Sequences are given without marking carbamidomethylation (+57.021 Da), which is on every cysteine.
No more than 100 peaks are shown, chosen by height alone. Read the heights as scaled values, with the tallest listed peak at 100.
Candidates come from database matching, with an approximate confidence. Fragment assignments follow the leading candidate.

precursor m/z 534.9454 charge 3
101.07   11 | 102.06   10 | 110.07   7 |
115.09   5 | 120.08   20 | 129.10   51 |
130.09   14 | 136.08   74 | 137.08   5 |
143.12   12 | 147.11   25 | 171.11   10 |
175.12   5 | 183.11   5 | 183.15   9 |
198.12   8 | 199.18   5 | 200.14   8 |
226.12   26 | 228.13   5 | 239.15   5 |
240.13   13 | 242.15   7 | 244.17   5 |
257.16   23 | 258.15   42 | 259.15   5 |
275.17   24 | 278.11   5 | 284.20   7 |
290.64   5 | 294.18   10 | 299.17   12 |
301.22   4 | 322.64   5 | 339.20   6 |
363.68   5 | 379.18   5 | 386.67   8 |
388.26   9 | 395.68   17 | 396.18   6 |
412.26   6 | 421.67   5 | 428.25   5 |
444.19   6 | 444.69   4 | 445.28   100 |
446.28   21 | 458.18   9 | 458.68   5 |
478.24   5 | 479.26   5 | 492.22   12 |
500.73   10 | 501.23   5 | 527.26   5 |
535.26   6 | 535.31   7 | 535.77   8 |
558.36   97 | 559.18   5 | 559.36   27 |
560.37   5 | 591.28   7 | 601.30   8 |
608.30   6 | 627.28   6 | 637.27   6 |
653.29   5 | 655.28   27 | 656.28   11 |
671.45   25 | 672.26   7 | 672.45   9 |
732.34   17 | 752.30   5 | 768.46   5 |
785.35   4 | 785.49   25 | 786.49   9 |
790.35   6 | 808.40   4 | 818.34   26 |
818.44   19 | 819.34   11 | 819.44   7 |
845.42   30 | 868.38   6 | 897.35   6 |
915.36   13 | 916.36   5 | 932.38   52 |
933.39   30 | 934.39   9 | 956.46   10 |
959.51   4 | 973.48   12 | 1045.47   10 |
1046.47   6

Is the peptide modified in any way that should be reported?
Yes. To report: oxidation on M1.

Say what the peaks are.
mz,ion
147.11,y1
275.17,y2
388.26,y3
445.28,y4
558.36,y5
671.45,y6
785.49,y7
492.22,b4
655.28,b5
818.34,b6
932.38,b7
1045.47,b8
129.10,y1-H2O
130.09,y1-NH3
257.16,y2-H2O
258.15,y2-NH3
428.25,y4-NH3
768.46,y7-NH3
591.28,b5-CH4SO
637.27,b5-H2O
868.38,b7-CH4SO
915.36,b7-NH3
458.18,b7-NH3++
627.28,a5
790.35,a6
143.12,internal-LG-CO
171.11,internal-LG
200.14,internal-NI-CO
228.13,internal-NI
242.15,internal-IQ
278.11,internal-YN
284.20,internal-ILG
299.17,internal-GIQ
412.26,internal-LGIQ
101.07,Imm-Q
136.08,Imm-Y
137.08,Imm-Y M+1
259.15,y2-NH3 M+1
446.28,y4 M+1
458.68,b7-NH3++ M+1
559.36,y5 M+1
560.37,y5 M+2
656.28,b5 M+1
672.45,y6 M+1
786.49,y7 M+1
819.34,b6 M+1
916.36,b7-NH3 M+1
933.39,b7 M+1
934.39,b7 M+2
1046.47,b8 M+1

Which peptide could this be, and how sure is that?
M(ox)TKDYYNILGIQK
Confidence: confident

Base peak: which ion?
That's y4 at m/z 445.28, in other words the last 4 residues (GIQK), charge 1+.

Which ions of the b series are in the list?
b4, b5, b6, b7 and b8.

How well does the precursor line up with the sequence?
Calculation gives m/z 534.9447, hence an error of +1.3 ppm.

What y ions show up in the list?
y1, y2, y3, y4, y5, y6 and y7.